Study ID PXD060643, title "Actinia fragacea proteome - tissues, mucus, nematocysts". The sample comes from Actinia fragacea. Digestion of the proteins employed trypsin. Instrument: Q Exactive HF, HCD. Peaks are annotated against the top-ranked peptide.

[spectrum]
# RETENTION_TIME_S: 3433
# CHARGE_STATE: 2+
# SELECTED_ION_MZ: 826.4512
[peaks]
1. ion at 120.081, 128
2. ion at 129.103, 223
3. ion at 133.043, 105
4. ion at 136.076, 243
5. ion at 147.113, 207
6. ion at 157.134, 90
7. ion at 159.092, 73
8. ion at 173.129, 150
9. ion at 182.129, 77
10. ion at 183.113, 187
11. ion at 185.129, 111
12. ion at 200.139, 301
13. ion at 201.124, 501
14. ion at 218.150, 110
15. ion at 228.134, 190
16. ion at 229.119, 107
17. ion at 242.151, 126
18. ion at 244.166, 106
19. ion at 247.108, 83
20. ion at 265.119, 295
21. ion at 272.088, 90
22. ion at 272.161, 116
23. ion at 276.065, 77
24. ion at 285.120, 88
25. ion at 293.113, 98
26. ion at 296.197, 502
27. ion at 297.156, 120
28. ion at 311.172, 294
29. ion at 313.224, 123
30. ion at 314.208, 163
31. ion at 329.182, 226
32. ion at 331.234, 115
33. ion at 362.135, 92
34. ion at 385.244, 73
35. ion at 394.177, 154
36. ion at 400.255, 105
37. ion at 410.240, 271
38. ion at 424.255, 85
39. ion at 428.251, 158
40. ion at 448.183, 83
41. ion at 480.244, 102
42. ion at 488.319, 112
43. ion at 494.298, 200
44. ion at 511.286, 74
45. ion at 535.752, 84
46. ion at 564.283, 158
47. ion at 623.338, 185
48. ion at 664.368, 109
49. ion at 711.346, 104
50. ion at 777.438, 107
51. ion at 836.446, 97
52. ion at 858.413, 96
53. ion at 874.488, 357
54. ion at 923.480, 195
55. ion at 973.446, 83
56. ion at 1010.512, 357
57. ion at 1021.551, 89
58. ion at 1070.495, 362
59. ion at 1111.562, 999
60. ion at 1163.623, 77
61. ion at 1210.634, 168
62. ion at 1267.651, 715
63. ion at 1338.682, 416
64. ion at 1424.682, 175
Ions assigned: 147.11 y1 +K, 218.15 y2 +A, 331.23 y3 +L, 494.30 y4 +Y, 623.34 y5 +E, 836.45 y7 +NV, 923.48 y8 +S, 1010.51 y9 +S, 1111.56 y10 +T, 1210.63 y11 +V, 1267.65 y12 +G, 1338.68 y13 +A, 201.12 b2 +IS, 314.21 b3 +I, 385.24 b4 +A, 129.10 y1-H2O, 200.14 y2-H2O, 313.22 y3-H2O, 183.11 b2-H2O, 296.20 b3-H2O, 424.26 b5-H2O, 173.13 a2, 157.13 internal IA-CO, 185.13 internal IA, 228.13 internal AGV, 229.12 internal VE, 242.15 internal IAG, 265.12 internal EY-CO, 272.16 internal SIA, 293.11 internal EY, 329.18 internal SIAG, 136.08 imm Y
Best candidate: ISIAGVTSSNVEYLAK (confidence 99%)
Chemical formula: C73H122N18O25
Error: +3.0 ppm
Matched intensity: 65%
Residues whose order the peaks leave open: I1-S2, N10-V11